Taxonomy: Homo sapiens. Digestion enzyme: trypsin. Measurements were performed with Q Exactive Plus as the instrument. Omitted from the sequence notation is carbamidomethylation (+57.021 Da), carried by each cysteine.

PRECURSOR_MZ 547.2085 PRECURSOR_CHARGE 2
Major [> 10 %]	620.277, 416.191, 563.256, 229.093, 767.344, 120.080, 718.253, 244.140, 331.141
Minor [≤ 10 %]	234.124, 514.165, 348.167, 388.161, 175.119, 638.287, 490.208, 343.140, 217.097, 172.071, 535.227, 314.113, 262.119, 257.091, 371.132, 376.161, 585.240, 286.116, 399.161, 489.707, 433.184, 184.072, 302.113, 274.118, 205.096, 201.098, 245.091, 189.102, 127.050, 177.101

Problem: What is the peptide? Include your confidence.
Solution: GGNFGFGDS(ph)R
Conf.: confident
Other candidates: nothing close

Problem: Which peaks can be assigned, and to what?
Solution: 175.119 is y(1) | 514.165 is y(4) | 718.253 is y(6) | 229.093 is b(3) | 376.161 is b(4) | 433.184 is b(5) | 244.140 is y(2)-H3PO4 | 416.191 is y(4)-H3PO4 | 563.256 is y(5)-H3PO4 | 620.277 is y(6)-H3PO4 | 767.344 is y(7)-H3PO4 | 201.098 is a(3) | 348.167 is a(4) | 172.071 is int(GN) | 177.101 is int(FG-CO) | 205.096 is int(FG) | 234.124 is int(NF-CO) | 262.119 is int(NF) | 120.080 is immonium F

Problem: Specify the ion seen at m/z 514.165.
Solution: The ion y(4) gives the peak at m/z 514.165; it corresponds to the last 4 residues (GDSR), charge 1+.

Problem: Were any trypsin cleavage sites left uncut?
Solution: There are none.

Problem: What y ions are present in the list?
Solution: y1, y4 and y6.

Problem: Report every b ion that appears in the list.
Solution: b3, b4 and b5.